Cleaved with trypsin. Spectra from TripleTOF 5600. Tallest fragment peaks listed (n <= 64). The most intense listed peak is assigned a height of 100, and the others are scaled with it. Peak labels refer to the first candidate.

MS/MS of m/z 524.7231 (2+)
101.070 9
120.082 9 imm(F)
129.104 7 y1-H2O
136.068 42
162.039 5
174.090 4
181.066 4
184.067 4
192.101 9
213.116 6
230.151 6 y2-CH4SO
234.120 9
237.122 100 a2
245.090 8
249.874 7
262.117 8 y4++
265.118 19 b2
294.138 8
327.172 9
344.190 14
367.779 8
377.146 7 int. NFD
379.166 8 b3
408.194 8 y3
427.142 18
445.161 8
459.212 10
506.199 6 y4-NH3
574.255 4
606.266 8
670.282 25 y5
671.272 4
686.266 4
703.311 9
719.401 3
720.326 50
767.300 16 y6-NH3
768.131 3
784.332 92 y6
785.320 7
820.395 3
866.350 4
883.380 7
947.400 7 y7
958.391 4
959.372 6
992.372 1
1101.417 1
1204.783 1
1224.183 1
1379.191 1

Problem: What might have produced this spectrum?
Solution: TYNFDNM[+15.9949]K (prob. 0.99)